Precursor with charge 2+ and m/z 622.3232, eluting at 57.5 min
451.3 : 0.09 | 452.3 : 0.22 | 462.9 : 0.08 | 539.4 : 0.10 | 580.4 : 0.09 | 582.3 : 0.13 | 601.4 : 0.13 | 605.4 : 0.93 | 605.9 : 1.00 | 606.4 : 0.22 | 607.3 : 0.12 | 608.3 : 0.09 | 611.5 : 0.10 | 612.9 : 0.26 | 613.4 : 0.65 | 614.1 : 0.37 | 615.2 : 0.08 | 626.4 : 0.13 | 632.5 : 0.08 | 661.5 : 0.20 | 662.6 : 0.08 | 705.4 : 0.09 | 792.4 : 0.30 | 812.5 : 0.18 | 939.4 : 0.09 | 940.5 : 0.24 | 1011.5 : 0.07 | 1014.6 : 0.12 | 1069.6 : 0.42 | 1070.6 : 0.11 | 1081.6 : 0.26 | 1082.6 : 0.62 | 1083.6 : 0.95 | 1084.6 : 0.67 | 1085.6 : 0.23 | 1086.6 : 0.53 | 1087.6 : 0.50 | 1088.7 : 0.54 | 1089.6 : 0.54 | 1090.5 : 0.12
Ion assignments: y5 (705.4), y6 (792.4), b1 (452.3), b2 (539.4), b3 (626.4), b4 (812.5), b5 (940.5), b6 (1069.6), precursor-H2O^2 (613.4), b6 13C (1070.6)
Rank 1: (+304.21)-FSSWQER
Chance of being right: 99%
Molecular formula: C50[13C]7H83N13[15N]2O16
Theoretical neutral mass: 1242.6318 Da
Precursor error: +0.1 ppm
Matched intensity: 21%
Bond coverage: 6 of 6
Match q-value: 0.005
From protein: ADAM metallopeptidase domain 7 (ADAM7, A0A5K1VF20)
Position in protein: 271-277
Species: Macaca mulatta
Observed mass: 1242.632 Da

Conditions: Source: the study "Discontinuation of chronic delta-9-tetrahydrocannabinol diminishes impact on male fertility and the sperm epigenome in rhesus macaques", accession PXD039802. Organism: Macaca mulatta. Sample details: run type: fraction series; material: seminal fluid; mixed conditions: pre-THC, moderate THC, heavy THC and post-discontinuation samples plus pooled reference. The protease here was trypsin. Mass spectrometer: Orbitrap Fusion. Low-resolution MS/MS; allow 0.5 m/z on fragment masses.